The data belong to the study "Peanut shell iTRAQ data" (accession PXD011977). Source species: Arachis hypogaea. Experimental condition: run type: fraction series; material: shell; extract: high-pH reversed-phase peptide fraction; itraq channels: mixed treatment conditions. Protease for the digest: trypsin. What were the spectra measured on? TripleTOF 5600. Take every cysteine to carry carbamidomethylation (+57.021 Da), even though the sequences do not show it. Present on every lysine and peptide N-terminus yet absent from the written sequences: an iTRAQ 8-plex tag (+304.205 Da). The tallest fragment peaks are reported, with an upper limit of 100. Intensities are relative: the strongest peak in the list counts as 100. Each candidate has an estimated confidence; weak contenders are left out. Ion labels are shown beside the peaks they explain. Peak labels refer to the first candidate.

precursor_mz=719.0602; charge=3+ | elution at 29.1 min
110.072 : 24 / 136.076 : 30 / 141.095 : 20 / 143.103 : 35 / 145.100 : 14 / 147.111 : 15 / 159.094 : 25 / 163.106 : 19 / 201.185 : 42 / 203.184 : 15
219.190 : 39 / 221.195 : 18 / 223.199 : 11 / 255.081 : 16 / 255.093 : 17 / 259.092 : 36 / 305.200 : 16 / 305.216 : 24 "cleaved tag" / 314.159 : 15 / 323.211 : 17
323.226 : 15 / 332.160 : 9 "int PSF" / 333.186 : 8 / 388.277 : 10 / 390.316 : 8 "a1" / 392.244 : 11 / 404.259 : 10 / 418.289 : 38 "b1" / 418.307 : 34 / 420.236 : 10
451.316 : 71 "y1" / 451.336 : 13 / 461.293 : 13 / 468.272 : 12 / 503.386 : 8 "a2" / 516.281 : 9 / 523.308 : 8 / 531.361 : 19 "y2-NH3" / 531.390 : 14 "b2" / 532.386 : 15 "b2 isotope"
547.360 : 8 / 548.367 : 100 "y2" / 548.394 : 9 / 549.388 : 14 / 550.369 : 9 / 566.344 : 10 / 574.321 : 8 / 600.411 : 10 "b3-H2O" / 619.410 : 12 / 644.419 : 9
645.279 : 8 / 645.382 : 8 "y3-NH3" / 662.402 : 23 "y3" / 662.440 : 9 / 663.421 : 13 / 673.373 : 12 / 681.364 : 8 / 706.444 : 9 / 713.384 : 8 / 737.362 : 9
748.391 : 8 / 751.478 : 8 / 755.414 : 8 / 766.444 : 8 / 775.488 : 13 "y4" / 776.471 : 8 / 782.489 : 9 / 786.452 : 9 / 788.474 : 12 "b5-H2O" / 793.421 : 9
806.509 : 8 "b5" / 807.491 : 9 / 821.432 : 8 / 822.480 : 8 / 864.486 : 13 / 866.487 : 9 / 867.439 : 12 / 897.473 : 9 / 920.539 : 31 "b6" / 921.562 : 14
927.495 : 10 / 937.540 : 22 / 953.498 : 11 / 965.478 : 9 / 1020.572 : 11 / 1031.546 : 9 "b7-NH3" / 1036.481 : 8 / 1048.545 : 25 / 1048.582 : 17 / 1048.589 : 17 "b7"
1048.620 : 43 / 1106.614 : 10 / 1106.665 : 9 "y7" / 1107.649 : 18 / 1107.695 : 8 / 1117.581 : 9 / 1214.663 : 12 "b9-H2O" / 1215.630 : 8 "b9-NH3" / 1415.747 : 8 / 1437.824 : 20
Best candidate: LLSSTNQPSFINPK isolated at M+1, 65%; alternatively LLSSTNQPSFIN[+0.9840]PK, 10%
Measured neutral mass: 2154.159 Da (M+1 peak)